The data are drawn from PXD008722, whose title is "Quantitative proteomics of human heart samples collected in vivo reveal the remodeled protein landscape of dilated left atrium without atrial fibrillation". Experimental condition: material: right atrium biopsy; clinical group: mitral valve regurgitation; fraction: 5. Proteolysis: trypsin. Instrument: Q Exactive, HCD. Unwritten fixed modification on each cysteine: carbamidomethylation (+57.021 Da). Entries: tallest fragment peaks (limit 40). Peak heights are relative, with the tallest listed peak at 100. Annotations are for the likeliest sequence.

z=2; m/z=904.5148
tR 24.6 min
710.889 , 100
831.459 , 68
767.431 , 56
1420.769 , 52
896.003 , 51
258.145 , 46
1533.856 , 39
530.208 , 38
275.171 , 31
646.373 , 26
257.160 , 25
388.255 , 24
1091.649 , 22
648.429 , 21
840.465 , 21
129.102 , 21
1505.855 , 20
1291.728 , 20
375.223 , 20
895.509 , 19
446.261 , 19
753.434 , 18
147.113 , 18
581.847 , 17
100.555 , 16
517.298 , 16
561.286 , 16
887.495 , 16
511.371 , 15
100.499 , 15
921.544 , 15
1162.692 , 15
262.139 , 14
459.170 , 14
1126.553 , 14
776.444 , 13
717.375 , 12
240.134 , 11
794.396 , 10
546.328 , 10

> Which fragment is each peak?
147.113 y1, 275.171 y2, 388.255 y3, 517.298 y4, 717.375 y6, 840.465 y14++, 511.371 b4, 648.429 b5, 921.544 b7, 1091.649 b9, 546.328 b9++, 1162.692 b10, 581.847 b10++, 1291.728 b11, 646.373 b11++, 1420.769 b12, 710.889 b12++, 1533.856 b13, 767.431 b13++, 831.459 b14++, 129.102 y1-H2O, 257.160 y2-H2O, 258.145 y2-NH3, 1505.855 a13, 895.509 precursor-H2O++, 896.003 precursor-NH3++

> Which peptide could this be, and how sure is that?
KRILHCLGLAEEIQK (99%)

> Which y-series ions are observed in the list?
y1, y2, y3, y4, y6 and y14.

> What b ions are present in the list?
b4, b5, b7, b9, b10, b11, b12, b13 and b14.

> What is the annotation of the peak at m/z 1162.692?
m/z 1162.692 is labelled b10, which refers to the first 10 residues (KRILHCLGLA), charge 1+.

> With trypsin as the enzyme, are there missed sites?
2 altogether: after K1 and R2.